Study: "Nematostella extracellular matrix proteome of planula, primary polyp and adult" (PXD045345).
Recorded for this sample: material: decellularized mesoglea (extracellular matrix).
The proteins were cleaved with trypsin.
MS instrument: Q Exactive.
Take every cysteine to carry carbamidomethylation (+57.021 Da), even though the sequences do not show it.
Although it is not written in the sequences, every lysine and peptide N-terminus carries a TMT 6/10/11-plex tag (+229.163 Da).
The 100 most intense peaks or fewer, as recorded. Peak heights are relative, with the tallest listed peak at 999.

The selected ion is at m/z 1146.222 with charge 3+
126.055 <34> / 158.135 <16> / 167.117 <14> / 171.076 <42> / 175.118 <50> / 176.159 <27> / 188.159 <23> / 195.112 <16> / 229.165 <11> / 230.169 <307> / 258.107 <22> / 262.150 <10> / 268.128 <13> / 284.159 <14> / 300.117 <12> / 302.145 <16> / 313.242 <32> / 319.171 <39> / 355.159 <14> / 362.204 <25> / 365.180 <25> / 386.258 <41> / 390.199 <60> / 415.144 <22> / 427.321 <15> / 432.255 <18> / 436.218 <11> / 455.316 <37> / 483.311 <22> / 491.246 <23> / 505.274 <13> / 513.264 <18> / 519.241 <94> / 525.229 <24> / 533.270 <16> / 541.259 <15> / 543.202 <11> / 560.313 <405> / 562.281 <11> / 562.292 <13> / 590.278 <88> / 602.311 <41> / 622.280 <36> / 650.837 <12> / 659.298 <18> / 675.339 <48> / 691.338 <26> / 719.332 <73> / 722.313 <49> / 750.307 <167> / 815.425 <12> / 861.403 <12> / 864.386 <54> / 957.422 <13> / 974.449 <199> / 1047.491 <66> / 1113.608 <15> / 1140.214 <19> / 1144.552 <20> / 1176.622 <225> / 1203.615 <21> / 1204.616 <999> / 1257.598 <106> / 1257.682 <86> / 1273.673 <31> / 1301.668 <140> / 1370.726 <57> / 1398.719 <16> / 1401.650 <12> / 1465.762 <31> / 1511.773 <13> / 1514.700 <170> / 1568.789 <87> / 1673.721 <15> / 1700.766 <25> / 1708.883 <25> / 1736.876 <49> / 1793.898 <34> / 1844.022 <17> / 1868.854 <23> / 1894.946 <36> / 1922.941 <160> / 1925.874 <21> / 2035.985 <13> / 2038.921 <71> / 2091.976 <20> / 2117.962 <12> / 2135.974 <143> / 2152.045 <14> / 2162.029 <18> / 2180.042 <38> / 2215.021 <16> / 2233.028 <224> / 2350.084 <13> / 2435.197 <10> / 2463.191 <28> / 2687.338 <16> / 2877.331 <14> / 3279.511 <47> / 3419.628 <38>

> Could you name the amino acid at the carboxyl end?
Arginine, i.e. R.

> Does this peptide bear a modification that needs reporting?
Yes, list oxidation on P9, oxidation on P15, oxidation on P18 and oxidation on P21.

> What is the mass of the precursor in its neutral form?
3435.644 Da, calculated as (m/z − 1.00728) × 3.

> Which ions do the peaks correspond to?
167.117 = PP-CO internal; 171.076 = P[Oxidation]G internal; 175.118 = y1; 195.112 = PP internal; 230.169 = intact tag; 258.107 = AGE internal; 262.150 = y2; 268.128 = PP[Oxidation]G internal; 284.159 = P[Oxidation]GL internal; 300.117 = GEP[Oxidation] internal; 302.145 = y3-NH3; 319.171 = y3; 355.159 = PAGE internal; 362.204 = a1; 365.180 = PPP[Oxidation]G internal; 390.199 = b1; 415.144 = P[Oxidation]GED internal; 427.321 = PK-CO internal; 432.255 = y4; 436.218 = PP[Oxidation]GPA internal; 455.316 = PK internal; 491.246 = a2; 519.241 = b2; 525.229 = P[Oxidation]GPAGE internal; 533.270 = PPP[Oxidation]GPA internal; 541.259 = P[Oxidation]GSP[Oxidation]GL internal; 543.202 = P[Oxidation]GEDGA internal; 560.313 = y6; 562.281 = a3; 590.278 = b3; 675.339 = y7; 722.313 = a4; 750.307 = b4; 861.403 = y9; 957.422 = y10-NH3; 974.449 = y10; 1140.214 = precursor-H2O 3+; 1144.552 = y12; 1176.622 = a6; 1204.616 = b6; 1257.598 = y13; 1273.673 = a7; 1301.668 = b7; 1370.726 = a8; 1398.719 = b8; 1401.650 = y15; 1511.773 = b9; 1514.700 = y16; 1568.789 = b10; 1700.766 = y18; 1708.883 = a12; 1736.876 = b12; 1793.898 = b13; 1868.854 = y20; 1894.946 = a14; 1922.941 = b14; 1925.874 = y21; 2035.985 = b15; 2038.921 = y22; 2117.962 = y23-H2O; 2135.974 = y23; 2152.045 = a17; 2162.029 = b17-H2O; 2180.042 = b17; 2215.021 = y24-H2O; 2233.028 = y24; 2435.197 = a20; 2463.191 = b20; 2687.338 = y26; 2877.331 = b24

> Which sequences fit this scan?
CEACPKPPP[Oxidation]GPAGEP[Oxidation]GSP[Oxidation]GLP[Oxidation]GEDGAIGSR, probability 0.90

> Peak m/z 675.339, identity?
The peak at m/z 675.339 is assigned to y7, which represents the last 7 residues (DGAIGSR), charge 1+.

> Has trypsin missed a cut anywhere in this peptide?
No.

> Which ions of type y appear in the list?
y1, y2, y3, y4, y6, y7, y9, y10, y12, y13, y15, y16, y18, y20, y21, y22, y23, y24 and y26.

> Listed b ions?
b1, b2, b3, b4, b6, b7, b8, b9, b10, b12, b13, b14, b15, b17, b20 and b24.